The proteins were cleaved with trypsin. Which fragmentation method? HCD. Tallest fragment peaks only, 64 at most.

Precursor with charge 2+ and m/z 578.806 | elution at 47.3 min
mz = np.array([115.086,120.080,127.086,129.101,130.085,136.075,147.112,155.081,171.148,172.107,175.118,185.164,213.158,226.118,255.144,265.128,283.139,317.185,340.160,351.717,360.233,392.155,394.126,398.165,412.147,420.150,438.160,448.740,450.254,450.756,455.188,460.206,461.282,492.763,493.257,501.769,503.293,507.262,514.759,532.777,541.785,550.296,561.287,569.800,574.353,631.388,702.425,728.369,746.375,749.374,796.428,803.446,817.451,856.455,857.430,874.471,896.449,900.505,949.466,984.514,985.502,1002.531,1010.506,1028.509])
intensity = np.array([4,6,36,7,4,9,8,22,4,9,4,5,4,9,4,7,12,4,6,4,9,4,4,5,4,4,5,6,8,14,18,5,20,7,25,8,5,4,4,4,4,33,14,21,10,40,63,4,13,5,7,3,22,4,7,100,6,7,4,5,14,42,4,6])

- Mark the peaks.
    147.112 y1
  360.233 y3
  461.282 y4
  631.388 y6
  702.425 y7
  351.717 y7++
  817.451 y8
  874.471 y9
  1002.531 y10
  501.769 y10++
  550.296 y11++
  155.081 b2
  283.139 b3
  340.160 b4
  455.188 b5
  1010.506 b11
  129.101 y1-H2O
  130.085 y1-NH3
  856.455 y9-H2O
  984.514 y10-H2O
  985.502 y10-NH3
  492.763 y10-H2O++
  493.257 y10-NH3++
  541.785 y11-NH3++
  265.128 b3-H2O
  438.160 b5-NH3
  127.086 a2
  255.144 a3
  569.800 p-H2O++
  226.118 int PQ
  398.165 int PQGD

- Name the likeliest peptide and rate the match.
  1) GPQGDAGLTGRK (prob. 0.99)

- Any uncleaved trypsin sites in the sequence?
  Yes: after R11 (1 in all).